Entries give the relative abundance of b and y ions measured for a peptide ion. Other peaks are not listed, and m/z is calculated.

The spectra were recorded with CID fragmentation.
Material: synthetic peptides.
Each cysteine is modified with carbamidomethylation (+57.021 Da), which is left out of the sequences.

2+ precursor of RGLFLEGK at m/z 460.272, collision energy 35
147.113 <60> <y1>
204.134 <490> <y2>
214.130 <10> <b2>
327.214 <30> <b3>
333.177 <50> <y3>
387.219 <20> <b7++>
446.261 <90> <y4>
474.282 <90> <b4>
587.366 <220> <b5>
593.329 <20> <y5>
716.409 <1000> <b6>
763.435 <20> <y7>
773.430 <210> <b7>

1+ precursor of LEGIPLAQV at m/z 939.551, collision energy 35
317.182 <20> <y3>
413.239 <10> <b4>
510.292 <40> <b5>
527.319 <1000> <y5>
623.376 <70> <b6>
640.403 <20> <y6>
694.413 <200> <b7>
697.424 <30> <y7>
822.472 <240> <b8>

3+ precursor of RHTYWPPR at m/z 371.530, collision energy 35
136.589 <20> <y2++>
147.587 <50> <b2++>
175.119 <550> <y1>
185.116 <200> <y3++>
198.111 <60> <b3++>
272.172 <180> <y2>
278.156 <340> <y4++>
279.643 <540> <b4++>
294.167 <910> <b2>
359.687 <780> <y5++>
369.224 <40> <y3>
395.215 <350> <b3>
410.211 <40> <y6++>
421.209 <70> <b6++>
469.735 <40> <b7++>
478.741 <180> <y7++>
555.304 <1000> <y4>
558.278 <740> <b4>
718.367 <40> <y5>
744.358 <80> <b5>

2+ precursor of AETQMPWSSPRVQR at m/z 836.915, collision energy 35
303.178 <15> <y2>
402.246 <30> <y3>
415.236 <15> <y7++>
430.193 <15> <b4>
556.802 <197> <y9++>
561.234 <61> <b5>
622.322 <91> <y10++>
655.400 <61> <y5>
658.286 <15> <b6>
686.351 <45> <y11++>
736.875 <1000> <y12++>
742.432 <45> <y6>
749.859 <15> <b13++>
801.396 <61> <y13++>
829.464 <45> <y7>
931.398 <15> <b8>
1015.543 <15> <y8>
1112.596 <136> <y9>
1243.636 <30> <y10>
1271.584 <30> <b11>
1498.711 <106> <b13>

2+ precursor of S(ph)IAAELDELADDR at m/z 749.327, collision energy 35
281.090 <110> <b2>
290.146 <300> <y2>
352.127 <430> <b3>
405.173 <570> <y3>
423.164 <180> <b4>
476.210 <720> <y4>
538.249 <110> <y9++>
552.207 <170> <b5>
573.767 <80> <y10++>
589.294 <470> <y5>
609.286 <280> <y11++>
665.291 <200> <b6>
665.828 <70> <y12++>
718.337 <550> <y6>
780.318 <100> <b7>
833.364 <910> <y7>
909.360 <40> <b8>
946.448 <1000> <y8>
1022.444 <70> <b9>
1075.490 <800> <y9>
1093.481 <120> <b10>
1146.527 <640> <y10>
1208.508 <150> <b11>
1217.564 <340> <y11>
1323.535 <40> <b12>
1330.649 <10> <y12>

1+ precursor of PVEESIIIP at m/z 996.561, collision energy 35
455.214 <80> <b4>
542.246 <20> <b5>
655.330 <60> <b6>
768.414 <490> <b7>
881.498 <1000> <b8>

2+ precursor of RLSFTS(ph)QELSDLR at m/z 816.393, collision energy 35
270.192 <140> <b2>
288.203 <1000> <y2>
357.224 <90> <b3>
366.698 <30> <y6++>
386.673 <30> <b6++>
403.230 <20> <y3>
450.702 <10> <b7++>
490.262 <110> <y4>
504.293 <70> <b4>
514.226 <30> <y8++>
515.224 <20> <b8++>
564.750 <40> <y9++>
571.766 <500> <b9++>
603.346 <210> <y5>
605.341 <70> <b5>
615.282 <70> <b10++>
638.284 <40> <y10++>
672.795 <150> <b11++>
681.800 <210> <y11++>
729.337 <50> <b12++>
732.389 <120> <y6>
738.343 <80> <y12++>
772.339 <260> <b6>
860.447 <220> <y7>
1027.446 <60> <y8>
1029.440 <70> <b8>
1128.493 <30> <y9>
1142.524 <100> <b9>
1229.556 <40> <b10>
1275.562 <20> <y10>
1344.583 <550> <b11>
1362.594 <140> <y11>
1457.667 <40> <b12>

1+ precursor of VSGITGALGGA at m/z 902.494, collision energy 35
357.213 <10> <b4>
388.219 <20> <y5>
445.241 <80> <y6>
458.261 <20> <b5>
515.282 <20> <b6>
546.288 <200> <y7>
586.320 <330> <b7>
659.372 <30> <y8>
699.404 <1000> <b8>
716.394 <160> <y9>
756.425 <570> <b9>
803.426 <90> <y10>
813.446 <550> <b10>

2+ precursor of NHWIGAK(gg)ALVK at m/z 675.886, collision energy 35
246.181 <50> <y2>
252.109 <560> <b2>
304.651 <20> <b5++>
359.265 <60> <y3>
372.242 <40> <y6++>
400.753 <20> <y7++>
430.302 <110> <y4>
438.188 <660> <b3>
461.238 <40> <b7++>
550.335 <80> <y9++>
551.273 <460> <b4>
553.299 <60> <b9++>
602.833 <200> <b10++>
608.294 <120> <b5>
618.864 <520> <y10++>
679.331 <20> <b6>
743.477 <70> <y6>
800.499 <1000> <y7>
913.583 <850> <y8>
921.469 <50> <b7>
992.506 <60> <b8>
1099.662 <940> <y9>
1105.590 <90> <b9>
1204.659 <140> <b10>

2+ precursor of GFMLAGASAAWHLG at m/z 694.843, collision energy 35
326.182 <222> <y3>
336.138 <25> <b3>
371.188 <25> <y7++>
435.217 <49> <y9++>
449.222 <247> <b4>
470.735 <25> <y10++>
512.262 <481> <y4>
520.259 <469> <b5>
527.277 <99> <y11++>
577.280 <74> <b6>
583.299 <629> <y5>
592.798 <173> <y12++>
600.785 <642> <b12++>
648.317 <667> <b7>
654.336 <86> <y6>
657.327 <1000> <b13++>
666.332 <531> <y13++>
735.349 <25> <b8>
741.368 <271> <y7>
806.387 <333> <b9>
812.405 <25> <y8>
869.426 <815> <y9>
877.424 <198> <b10>
940.464 <37> <y10>
1053.548 <12> <y11>
1063.503 <346> <b11>
1184.588 <25> <y12>
1200.562 <271> <b12>